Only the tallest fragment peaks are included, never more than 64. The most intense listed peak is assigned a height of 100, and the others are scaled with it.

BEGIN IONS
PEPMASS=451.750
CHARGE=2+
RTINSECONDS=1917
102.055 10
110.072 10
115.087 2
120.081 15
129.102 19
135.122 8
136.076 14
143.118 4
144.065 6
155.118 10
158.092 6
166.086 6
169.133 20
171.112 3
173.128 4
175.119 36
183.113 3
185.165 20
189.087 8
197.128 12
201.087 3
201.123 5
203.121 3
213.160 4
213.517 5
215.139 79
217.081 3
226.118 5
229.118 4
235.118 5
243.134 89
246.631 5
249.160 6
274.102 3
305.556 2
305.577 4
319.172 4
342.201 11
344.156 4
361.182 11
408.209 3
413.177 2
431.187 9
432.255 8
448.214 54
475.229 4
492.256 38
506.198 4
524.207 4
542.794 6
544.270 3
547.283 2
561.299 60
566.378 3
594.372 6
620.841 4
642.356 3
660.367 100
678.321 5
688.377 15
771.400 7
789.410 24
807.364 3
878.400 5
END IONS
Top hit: LEVISGER
How sure: 75%
Other candidates: LEVLSGER, probability 20%
Neutral mass: 901.485 Da
Interpreted peaks, taking the likeliest candidate:
- 175.119: y1
- 361.182: y3
- 448.214: y4
- 561.299: y5
- 660.367: y6
- 789.410: y7
- 243.134: b2
- 342.201: b3
- 158.092: y1-NH3
- 344.156: y3-NH3
- 431.187: y4-NH3
- 544.270: y5-NH3
- 642.356: y6-H2O
- 771.400: y7-H2O
- 215.139: a2
- 173.128: internal-IS-CO
- 183.113: internal-IS-H2O
- 185.165: internal-VI-CO
- 201.123: internal-IS
- 213.160: internal-VI
- 229.118: internal-EV
- 274.102: internal-SGE
- 102.055: E immonium

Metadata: Organism(s): Mus musculus. Experimental condition: treatment: pulsed SILAC heavy lysine diet. The protease used was trypsin. These are HCD spectra.